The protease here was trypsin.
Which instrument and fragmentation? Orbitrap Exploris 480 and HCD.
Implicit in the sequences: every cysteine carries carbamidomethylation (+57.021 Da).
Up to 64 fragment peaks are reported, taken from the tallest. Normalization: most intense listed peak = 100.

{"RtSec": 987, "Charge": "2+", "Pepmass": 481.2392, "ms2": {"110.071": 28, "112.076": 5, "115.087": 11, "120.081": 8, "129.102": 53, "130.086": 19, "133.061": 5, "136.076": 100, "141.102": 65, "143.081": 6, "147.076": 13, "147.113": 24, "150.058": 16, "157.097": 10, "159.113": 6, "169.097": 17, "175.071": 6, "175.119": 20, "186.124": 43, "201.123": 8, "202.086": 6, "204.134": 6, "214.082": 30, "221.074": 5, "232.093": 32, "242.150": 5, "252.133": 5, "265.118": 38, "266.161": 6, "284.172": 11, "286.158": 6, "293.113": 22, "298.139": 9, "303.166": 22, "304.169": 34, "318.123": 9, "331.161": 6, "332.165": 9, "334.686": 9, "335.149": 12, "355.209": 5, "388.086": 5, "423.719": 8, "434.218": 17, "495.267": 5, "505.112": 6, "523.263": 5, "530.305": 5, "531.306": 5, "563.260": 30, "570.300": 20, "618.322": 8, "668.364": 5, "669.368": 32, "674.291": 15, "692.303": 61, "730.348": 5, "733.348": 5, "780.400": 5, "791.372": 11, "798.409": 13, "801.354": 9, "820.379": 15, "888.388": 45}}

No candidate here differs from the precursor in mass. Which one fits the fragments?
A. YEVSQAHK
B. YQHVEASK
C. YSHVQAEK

YEVSQAHK, candidate A. b and y ion matches: 7 for A, 3 for B and 2 for C.

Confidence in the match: confident, 99%
Annotation: 147.113 y(1); 284.172 y(2); 355.209 y(3); 570.300 y(5); 669.368 y(6); 798.409 y(7); 293.113 b(2); 129.102 y(1)-H2O; 130.086 y(1)-NH3; 266.161 y(2)-H2O; 780.400 y(7)-H2O; 265.118 a(2); 110.071 immonium H; 136.076 immonium Y